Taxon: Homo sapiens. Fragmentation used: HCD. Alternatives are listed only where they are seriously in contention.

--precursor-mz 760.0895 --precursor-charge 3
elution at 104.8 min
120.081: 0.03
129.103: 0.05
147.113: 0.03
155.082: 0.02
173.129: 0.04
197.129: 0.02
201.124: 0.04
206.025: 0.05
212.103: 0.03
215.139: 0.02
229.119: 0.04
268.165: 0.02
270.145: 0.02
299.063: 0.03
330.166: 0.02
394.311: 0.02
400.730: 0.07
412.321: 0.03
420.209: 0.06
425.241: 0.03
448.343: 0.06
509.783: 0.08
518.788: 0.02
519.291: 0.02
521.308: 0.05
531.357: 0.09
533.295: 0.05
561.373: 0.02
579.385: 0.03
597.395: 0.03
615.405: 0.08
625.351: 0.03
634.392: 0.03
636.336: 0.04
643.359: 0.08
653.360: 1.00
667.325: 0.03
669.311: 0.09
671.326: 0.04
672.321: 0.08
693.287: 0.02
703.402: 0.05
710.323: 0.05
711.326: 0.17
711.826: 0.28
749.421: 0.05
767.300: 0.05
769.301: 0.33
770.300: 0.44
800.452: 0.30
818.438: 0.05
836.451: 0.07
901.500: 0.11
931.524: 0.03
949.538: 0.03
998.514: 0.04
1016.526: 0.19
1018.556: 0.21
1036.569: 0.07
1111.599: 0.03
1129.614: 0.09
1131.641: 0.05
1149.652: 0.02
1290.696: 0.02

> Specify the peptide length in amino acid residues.
The peptide is 22 residues long.

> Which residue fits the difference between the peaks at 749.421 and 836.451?
The residue matching the gap of 87.030 is serine (S), residue mass 87.032.

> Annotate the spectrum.
147.113 y(1), 420.209 y(4), 533.295 y(5), 703.402 y(7), 800.452 y(8), 400.730 y(8)++, 901.500 y(9), 1016.526 y(10), 1129.614 y(11), 521.308 b(5), 634.392 b(6), 749.421 b(7), 836.451 b(8), 949.538 b(9), 1036.569 b(10), 1149.652 b(11), 129.103 y(1)-H2O, 998.514 y(10)-H2O, 1111.599 y(11)-H2O, 818.438 b(8)-H2O, 931.524 b(9)-H2O, 1018.556 b(10)-H2O, 1131.641 b(11)-H2O, 268.165 int(PGI), 330.166 int(IDT), 425.241 int(PVLD), 636.336 int(PNPVLD)

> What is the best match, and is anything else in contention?
LPNPVLDSISIIDTPGILSGEK
Estimated probability: 0.99
Close rivals: none close

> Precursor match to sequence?
m/z (calc) = 760.0895; error = 0.0 ppm.

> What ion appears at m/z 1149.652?
That's b(11) at m/z 1149.652, in other words the first 11 residues (LPNPVLDSISI), charge 1+.